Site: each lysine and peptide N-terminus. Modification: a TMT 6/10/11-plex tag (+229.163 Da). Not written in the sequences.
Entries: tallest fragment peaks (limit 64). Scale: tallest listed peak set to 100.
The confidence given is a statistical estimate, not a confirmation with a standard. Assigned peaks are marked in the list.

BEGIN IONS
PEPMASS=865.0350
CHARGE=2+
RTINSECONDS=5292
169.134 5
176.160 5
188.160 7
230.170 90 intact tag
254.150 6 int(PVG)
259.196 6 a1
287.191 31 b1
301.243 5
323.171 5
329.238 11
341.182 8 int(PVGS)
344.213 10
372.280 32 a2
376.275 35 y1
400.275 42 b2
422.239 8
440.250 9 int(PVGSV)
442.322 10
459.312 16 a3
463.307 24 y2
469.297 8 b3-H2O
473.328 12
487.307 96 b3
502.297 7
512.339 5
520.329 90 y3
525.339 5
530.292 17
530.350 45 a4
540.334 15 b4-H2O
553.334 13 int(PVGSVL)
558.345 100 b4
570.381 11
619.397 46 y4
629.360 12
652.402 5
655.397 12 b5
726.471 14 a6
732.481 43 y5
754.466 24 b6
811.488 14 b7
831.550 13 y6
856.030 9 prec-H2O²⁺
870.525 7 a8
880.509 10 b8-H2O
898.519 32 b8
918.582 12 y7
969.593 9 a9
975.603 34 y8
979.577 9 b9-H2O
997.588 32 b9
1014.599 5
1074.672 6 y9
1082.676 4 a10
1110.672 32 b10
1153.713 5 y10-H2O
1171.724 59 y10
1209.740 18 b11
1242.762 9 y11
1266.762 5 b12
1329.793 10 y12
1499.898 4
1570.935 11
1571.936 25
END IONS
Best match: GLSAPVGSVLVGSK
Estimated probability: 0.99
Modified residues: only the fixed ones
Precursor mass error: +0.2 ppm
Share of listed intensity explained: 86%
Protein: LD34157p (Dmel\CG10184, Q9VCK6)
Neutral mass: 1728.055 Da

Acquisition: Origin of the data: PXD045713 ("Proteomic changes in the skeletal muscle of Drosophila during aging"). In terms of species, the sample is from Drosophila melanogaster. Sample conditions: run type: fraction series; strain: w1118; material: thorax (skeletal muscle), male; mixed conditions: age 1 week and 8 weeks; fraction: 7. Protease used: trypsin. Tandem mass spectra were obtained on Orbitrap Fusion by means of HCD fragmentation.